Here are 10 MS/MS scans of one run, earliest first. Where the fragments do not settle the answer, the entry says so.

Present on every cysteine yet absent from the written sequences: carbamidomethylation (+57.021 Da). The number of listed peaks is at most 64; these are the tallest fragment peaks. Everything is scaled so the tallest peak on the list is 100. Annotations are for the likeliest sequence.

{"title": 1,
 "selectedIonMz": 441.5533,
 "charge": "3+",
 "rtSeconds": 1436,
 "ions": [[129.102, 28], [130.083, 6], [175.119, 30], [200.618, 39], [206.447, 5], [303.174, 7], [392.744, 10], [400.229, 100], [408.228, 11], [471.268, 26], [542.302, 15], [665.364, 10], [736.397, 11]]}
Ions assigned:
y1 175.119
y2 303.174
y3 400.229
y3++ 200.618
y4 471.268
y5 542.302
Candidate peptides:
1) KPLTS[+79.9663]SSAAPQR | long shot
2) KPLTSS[+79.9663]SAAPQR | long shot
3) KPLTSSS[+79.9663]AAPQR | long shot
4) KPLT[+79.9663]SSSAAPQR | long shot
Precursor neutral mass: 1321.638 Da

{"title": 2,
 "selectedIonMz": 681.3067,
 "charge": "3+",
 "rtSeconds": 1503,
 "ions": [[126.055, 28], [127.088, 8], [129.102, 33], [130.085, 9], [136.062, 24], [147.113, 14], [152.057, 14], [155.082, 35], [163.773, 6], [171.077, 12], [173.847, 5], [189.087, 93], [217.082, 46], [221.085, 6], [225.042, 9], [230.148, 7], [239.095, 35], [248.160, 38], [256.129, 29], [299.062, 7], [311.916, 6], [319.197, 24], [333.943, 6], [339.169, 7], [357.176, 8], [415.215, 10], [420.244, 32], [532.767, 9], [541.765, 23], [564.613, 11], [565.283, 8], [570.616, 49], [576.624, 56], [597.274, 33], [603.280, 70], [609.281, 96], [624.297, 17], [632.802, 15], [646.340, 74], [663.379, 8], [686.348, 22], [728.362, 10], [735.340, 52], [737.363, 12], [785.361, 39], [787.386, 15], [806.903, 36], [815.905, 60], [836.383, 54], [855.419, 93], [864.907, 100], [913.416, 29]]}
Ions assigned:
y1 147.113
y2 248.160
y3 319.197
y4 420.244
y6 646.340
y13++ 735.340
y15++ 836.383
y17++ 913.416
y17+++ 609.281
b2 217.082
y1-H2O 129.102
y1-NH3 130.085
y2-H2O 230.148
y13-H3PO4++ 686.348
y15-H3PO4++ 787.386
y16-H3PO4++ 815.905
a2 189.087
PG-CO internal 127.088
PG internal 155.082
PGT internal 256.129
PGTT internal 357.176
Candidate peptides:
1) SEPGTTSTQRPSS[+79.9663]PETATK | likely
2) SEPGTTSTQRPS[+79.9663]SPETATK | long shot
3) SEPGTTS[+79.9663]TQRPSSPETATK | long shot
Precursor neutral mass: 2040.898 Da

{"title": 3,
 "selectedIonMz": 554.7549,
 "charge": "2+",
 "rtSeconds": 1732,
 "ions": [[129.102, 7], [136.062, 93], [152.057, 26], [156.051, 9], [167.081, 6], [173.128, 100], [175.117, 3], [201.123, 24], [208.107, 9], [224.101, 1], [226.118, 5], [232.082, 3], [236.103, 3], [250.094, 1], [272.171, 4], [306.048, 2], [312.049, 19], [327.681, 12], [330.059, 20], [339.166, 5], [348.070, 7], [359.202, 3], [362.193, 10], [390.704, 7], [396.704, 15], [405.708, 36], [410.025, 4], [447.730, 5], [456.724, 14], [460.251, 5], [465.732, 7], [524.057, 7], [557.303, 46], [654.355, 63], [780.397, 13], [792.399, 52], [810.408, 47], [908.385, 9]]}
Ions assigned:
y1 175.117
y2 272.171
y3 359.202
y4 460.251
y5 557.303
y6 654.355
y6++ 327.681
y8 908.385
b2 201.123
y7-H3PO4++ 362.193
y8-H3PO4 810.408
y8-H3PO4++ 405.708
a2 173.128
Candidate peptides:
1) TVSS[+79.9663]PPTSPR | very likely
Modified residues: phosphorylation on S4 | Backbone bonds with an ion: 7 of 9 | Precursor neutral mass: 1107.495 Da

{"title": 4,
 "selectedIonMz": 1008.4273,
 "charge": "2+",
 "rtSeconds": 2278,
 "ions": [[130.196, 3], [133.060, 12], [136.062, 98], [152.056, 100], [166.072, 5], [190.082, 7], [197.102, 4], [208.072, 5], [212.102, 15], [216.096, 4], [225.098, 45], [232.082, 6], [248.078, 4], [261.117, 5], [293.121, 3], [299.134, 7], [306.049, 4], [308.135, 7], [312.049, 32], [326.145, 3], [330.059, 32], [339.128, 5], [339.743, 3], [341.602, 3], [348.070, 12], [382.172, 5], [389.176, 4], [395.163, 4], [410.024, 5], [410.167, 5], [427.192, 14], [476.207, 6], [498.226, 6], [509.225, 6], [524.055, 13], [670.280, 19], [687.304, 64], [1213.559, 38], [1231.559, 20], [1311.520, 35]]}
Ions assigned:
y1 133.060
y2 190.082
y3 261.117
y5 389.176
y6 476.207
y8 687.304
b2 225.098
b3 326.145
y8-NH3 670.280
b3-H2O 308.135
b4-H3PO4 395.163
b10-H3PO4++ 509.225
b12-H3PO4 1231.559
b12-H2O 1311.520
a2 197.102
SGA internal 216.096
PNS internal 299.134
PNSGA internal 427.192
PNSGAA internal 498.226
Candidate peptides:
1) SHTS[+79.9663]EGAHLDITPNSGAAGN | toss-up
2) SHTSEGAHLDIT[+79.9663]PNSGAAGN | toss-up
Precursor neutral mass: 2014.840 Da

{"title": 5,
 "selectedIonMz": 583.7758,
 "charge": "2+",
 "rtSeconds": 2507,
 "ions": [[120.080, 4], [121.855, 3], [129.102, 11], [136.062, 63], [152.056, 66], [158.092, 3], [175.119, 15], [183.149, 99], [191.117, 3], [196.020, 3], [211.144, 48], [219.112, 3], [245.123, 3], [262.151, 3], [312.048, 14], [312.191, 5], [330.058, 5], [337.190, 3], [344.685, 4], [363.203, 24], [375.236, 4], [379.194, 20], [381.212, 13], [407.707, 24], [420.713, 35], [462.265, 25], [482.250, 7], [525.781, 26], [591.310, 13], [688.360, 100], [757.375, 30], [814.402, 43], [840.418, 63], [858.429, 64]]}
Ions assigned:
y1 175.119
y2 262.151
y3 375.236
y4 462.265
y5 591.310
y6 688.360
y6++ 344.685
b2 211.144
b3 312.191
y1-NH3 158.092
y2-NH3 245.123
y7-H3PO4 757.375
y7-H3PO4++ 379.194
y8-H3PO4 858.429
b4-H3PO4 381.212
a2 183.149
Candidate peptides:
1) PLTS[+79.9663]PESLSR | near certain
Modified residues: phosphorylation on S4 | Backbone bonds with an ion: 8 of 9 | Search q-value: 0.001 | Precursor neutral mass: 1165.537 Da

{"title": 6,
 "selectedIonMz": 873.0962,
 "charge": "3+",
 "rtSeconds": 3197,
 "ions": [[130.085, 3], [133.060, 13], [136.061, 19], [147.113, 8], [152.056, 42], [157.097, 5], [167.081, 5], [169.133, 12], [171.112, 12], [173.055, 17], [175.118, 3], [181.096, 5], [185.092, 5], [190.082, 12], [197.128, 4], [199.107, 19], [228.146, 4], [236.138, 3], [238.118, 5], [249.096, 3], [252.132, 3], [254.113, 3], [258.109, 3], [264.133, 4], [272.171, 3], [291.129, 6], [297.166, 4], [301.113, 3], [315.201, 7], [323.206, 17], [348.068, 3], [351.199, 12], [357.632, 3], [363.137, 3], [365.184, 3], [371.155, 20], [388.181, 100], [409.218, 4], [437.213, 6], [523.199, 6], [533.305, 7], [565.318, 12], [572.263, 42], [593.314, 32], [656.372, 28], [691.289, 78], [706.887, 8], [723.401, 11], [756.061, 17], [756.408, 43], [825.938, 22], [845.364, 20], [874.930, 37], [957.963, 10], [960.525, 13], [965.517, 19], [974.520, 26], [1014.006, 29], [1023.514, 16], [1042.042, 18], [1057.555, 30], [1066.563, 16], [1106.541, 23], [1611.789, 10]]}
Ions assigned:
y1 133.060
y2 190.082
y3 291.129
y4 388.181
y6 572.263
b2 228.146
b5 523.199
b7 691.289
b9 845.364
b17 1611.789
b18++ 874.930
b21++ 1023.514
y2-NH3 173.055
y4-NH3 371.155
b3-H3PO4 297.166
b7-H3PO4 593.314
b18-H3PO4++ 825.938
b20-H2O++ 957.963
b21-H3PO4++ 974.520
b23-H3PO4++ 1066.563
b23-H2O++ 1106.541
PS-CO internal 157.097
PS-H2O internal 167.081
PV-CO internal 169.133
GL internal 171.112
PT-H2O internal 181.096
PS internal 185.092
PV internal 197.128
PT internal 199.107
PGP internal 252.132
AEG internal 258.109
PGPV internal 351.199
EGLH internal 437.213
Candidate peptides:
1) RAS[+79.9663]AGPAPGPVVTAEGLHPSLPSPTGN | very likely
Modified residues: phosphorylation on S3 | Backbone bonds with an ion: 11 of 26 | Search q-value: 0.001 | Precursor neutral mass: 2616.267 Da

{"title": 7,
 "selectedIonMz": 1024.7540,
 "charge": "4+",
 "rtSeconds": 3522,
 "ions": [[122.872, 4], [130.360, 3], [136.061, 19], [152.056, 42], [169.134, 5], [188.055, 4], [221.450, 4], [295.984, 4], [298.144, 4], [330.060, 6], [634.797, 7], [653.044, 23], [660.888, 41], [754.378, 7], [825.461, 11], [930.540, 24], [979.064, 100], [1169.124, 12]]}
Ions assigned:
y12++ 660.888
y15++ 825.461
y17++ 930.540
y18++ 979.064
y18+++ 653.044
b13-H3PO4++ 634.797
Candidate peptides:
1) RGPLS[+79.9663]QN[+0.9840]GSFGPSPVSGGECSPPLTVEPPVRPLSATLNR | toss-up
Precursor neutral mass: 4094.987 Da

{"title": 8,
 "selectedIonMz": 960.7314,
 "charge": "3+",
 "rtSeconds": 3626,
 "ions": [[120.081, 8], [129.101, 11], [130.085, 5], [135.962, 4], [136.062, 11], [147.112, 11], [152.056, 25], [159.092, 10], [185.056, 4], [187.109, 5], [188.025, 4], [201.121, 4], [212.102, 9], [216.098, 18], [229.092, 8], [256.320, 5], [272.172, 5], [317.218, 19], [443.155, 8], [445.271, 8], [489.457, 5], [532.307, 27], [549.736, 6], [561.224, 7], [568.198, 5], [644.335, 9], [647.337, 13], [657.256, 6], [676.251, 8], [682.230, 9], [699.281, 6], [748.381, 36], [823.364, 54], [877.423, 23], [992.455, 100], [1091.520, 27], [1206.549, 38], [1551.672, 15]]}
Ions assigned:
y1 147.112
y3 317.218
y5 445.271
y6 532.307
y7 647.337
y8 748.381
y9 877.423
y10 992.455
y11 1091.520
y12 1206.549
b2 229.092
y1-H2O 129.101
y1-NH3 130.085
y15-H2O 1551.672
SQ internal 216.098
imm(F) 120.081
imm(W) 159.092
Candidate peptides:
1) NNS[+79.9663]DGGTAWISQESFDVDETDSGAGLK | toss-up
2) NNSDGGT[+79.9663]AWISQESFDVDETDSGAGLK | long shot
3) NNSDGGTAWIS[+79.9663]QESFDVDETDSGAGLK | long shot
4) NNSDGGTAWISQES[+79.9663]FDVDETDSGAGLK | long shot
Precursor neutral mass: 2879.172 Da

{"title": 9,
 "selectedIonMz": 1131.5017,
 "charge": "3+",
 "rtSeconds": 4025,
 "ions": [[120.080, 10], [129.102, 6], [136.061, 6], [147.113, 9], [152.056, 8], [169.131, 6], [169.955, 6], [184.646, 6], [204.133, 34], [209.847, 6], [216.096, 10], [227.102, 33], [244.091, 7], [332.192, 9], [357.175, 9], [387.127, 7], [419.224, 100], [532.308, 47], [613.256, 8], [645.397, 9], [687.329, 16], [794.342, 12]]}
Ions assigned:
y1 147.113
y2 204.133
y3 332.192
y4 419.224
y5 532.308
y6 645.397
b2 244.091
b3 357.175
y1-H2O 129.102
a2 216.096
imm(F) 120.080
Candidate peptides:
1) QDLSEGSSISQLSFAEDIS[+79.9663]ADEDDQILSQGK | long shot
2) QDLSEGSS[+79.9663]ISQLSFAEDISADEDDQILSQGK | long shot
3) QDLSEGSSISQLS[+79.9663]FAEDISADEDDQILSQGK | long shot
4) QDLSEGSSIS[+79.9663]QLSFAEDISADEDDQILSQGK | long shot
Precursor neutral mass: 3391.483 Da

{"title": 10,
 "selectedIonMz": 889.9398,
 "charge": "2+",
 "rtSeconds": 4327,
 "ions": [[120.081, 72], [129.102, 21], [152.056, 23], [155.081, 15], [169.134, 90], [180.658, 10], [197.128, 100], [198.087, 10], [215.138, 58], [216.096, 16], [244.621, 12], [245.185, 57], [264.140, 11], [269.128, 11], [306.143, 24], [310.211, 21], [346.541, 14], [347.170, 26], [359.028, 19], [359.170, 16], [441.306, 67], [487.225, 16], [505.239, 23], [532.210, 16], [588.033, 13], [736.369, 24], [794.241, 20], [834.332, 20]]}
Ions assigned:
y2 245.185
y4 441.306
b3 347.170
b5 505.239
b5-H2O 487.225
PVL internal 310.211
imm(F) 120.081
Candidate peptides:
1) FAQSAPGS[+79.9663]PLSSQPVLI | toss-up
2) FAQSAPGSPLSS[+79.9663]QPVLI | long shot
3) FAQSAPGSPLS[+79.9663]SQPVLI | long shot
Precursor neutral mass: 1777.865 Da

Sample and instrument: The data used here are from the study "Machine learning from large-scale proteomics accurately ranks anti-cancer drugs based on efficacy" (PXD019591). Source organism: Homo sapiens. Proteomic and phosphoproteomic profiling of a panel of AML, esophageal and hepatocellular carcinoma cell lines, each grown in three independent cultures, to train a machine learning model that ranks anti-cancer drugs by efficacy. Runs are basal profiles without drug treatment. Proteins were cut into peptides with trypsin. Acquired on Q Exactive Plus.